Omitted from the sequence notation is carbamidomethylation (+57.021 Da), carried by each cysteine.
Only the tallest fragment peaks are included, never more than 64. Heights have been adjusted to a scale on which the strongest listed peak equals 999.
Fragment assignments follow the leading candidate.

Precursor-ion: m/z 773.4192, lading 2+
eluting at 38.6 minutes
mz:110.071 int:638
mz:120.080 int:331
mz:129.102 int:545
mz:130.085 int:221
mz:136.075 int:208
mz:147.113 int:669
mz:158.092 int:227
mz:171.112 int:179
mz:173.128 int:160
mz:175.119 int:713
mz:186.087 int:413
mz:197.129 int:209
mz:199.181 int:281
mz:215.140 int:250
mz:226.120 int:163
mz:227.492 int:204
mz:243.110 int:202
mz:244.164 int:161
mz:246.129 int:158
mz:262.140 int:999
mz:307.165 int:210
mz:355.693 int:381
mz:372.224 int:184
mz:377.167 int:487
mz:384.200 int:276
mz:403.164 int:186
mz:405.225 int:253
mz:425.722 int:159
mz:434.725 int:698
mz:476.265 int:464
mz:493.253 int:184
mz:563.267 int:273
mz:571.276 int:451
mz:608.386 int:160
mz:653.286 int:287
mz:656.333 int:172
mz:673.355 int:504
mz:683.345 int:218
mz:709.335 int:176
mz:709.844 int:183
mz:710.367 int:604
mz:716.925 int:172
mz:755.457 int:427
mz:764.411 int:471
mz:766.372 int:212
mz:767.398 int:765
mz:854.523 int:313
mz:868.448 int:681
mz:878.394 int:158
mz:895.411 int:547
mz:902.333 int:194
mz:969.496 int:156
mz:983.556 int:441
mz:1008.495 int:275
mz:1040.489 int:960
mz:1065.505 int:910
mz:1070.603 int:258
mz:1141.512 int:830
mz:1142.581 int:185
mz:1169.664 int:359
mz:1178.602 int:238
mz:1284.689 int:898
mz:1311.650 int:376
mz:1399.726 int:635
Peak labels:
y1 +K: 147.11
y2 +D: 262.14
y3 +D: 377.17
y5 +SV: 563.27
b5: 608.39
b6 +F: 755.46
b7 +V: 854.52
b8 +E: 983.56
b9 +S: 1070.60
b10 +V: 1169.66
b11 +D: 1284.69
b12 +D: 1399.73
y1-18: 129.10
y1-17: 130.09
precursor-18^2: 764.41
immonium F: 120.08
Plausible peptides: {"RPIIQFVESVDDK": "99%"}
PTMs: none
Chemical formula: C69H112N18O22
Bonds covered: 8 of 12
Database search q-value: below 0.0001
Order not shown by the fragments: R1-Q5
Apparently also in the isolation window: NAGLHCLELGLTGDTGPHAMVR [z=3] - y1 175.12, b2 186.09, b3 243.11, y3 405.23, y4 476.27, b5 493.25, b6 653.29, y7 767.40, y8 868.45, b8 895.41, b9 1008.50, y10 1040.49, b11 1178.60, y13 1311.65

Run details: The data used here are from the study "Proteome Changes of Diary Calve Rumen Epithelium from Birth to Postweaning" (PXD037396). The specimen is from Bos taurus. The study follows how the rumen epithelium of dairy calves changes in protein make-up from birth to after weaning. Male Holstein calves were sampled at day 0, 30, 60 and 90 of age, five per age. Their rumen epithelium was profiled by label-free shotgun proteomics. Sample conditions: strain: Holstein; material: rumen epithelium. enzyme=trypsin. Instrument: Q Exactive HF, HCD.